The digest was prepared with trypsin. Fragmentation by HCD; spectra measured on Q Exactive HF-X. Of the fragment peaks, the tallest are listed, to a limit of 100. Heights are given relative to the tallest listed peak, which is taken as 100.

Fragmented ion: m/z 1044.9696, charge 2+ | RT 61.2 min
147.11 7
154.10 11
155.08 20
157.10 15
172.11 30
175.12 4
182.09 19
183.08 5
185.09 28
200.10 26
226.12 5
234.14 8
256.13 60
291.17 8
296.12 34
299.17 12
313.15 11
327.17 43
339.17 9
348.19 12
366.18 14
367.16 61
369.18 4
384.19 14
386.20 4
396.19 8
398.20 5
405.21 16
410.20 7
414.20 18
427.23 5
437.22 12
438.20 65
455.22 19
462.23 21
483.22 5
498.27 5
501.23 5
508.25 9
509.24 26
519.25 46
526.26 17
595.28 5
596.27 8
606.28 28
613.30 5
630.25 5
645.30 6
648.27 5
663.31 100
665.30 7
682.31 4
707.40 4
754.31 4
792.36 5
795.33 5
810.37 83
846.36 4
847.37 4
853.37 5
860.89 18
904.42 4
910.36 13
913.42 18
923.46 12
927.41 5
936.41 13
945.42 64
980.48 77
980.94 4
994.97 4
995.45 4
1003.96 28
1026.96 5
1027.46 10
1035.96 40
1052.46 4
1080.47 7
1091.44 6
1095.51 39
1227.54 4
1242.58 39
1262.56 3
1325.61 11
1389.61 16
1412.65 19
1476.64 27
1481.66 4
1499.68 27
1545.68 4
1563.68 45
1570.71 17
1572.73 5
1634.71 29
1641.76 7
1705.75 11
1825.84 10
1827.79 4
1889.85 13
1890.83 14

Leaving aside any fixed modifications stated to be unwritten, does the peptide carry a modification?
Yes, it carries oxidation on P3 and oxidation on M9.

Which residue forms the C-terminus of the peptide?
It is lysine (K).

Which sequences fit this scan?
QAP(ox)AAASSM(ox)FDGLFGSGGGGGSK - good, 90%

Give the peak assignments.
147.11 y1, 234.14 y2, 291.17 y3, 348.19 y4, 405.21 y5, 462.23 y6, 519.25 y7, 606.28 y8, 663.31 y9, 810.37 y10, 923.46 y11, 980.48 y12, 1095.51 y13, 1242.58 y14, 1389.61 y15, 1476.64 y16, 1563.68 y17, 1634.71 y18, 1705.75 y19, 853.37 y19++, 945.42 y21++, 980.94 y22++, 200.10 b2, 313.15 b3, 384.19 b4, 455.22 b5, 526.26 b6, 613.30 b7, 847.37 b9, 645.30 y9-H2O, 792.36 y10-H2O, 1325.61 y15-CH4SO, 1499.68 y17-CH4SO, 1570.71 y18-CH4SO, 1641.76 y19-CH4SO, 1825.84 y21-CH4SO, 913.42 y21-CH4SO++, 936.41 y21-H2O++, 182.09 b2-H2O, 183.08 b2-NH3, 296.12 b3-NH3, 366.18 b4-H2O, 367.16 b4-NH3, 437.22 b5-H2O, 438.20 b5-NH3, 508.25 b6-H2O, 509.24 b6-NH3, 595.28 b7-H2O, 596.27 b7-NH3, 682.31 b8-H2O, 1091.44 b11-H2O, 172.11 a2, 427.23 a5, 498.27 a6, 1035.96 p-H2O++, 157.10 internal AP(ox)-CO, 185.09 internal AP(ox), 256.13 internal AP(ox)A, 327.17 internal AP(ox)AA, 414.20 internal P(ox)AAAS

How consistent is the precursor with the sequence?
The error is +1.3 ppm relative to the theoretical m/z of 1044.9682.

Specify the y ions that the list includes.
y1, y2, y3, y4, y5, y6, y7, y8, y9, y10, y11, y12, y13, y14, y15, y16, y17, y18, y19, y21 and y22.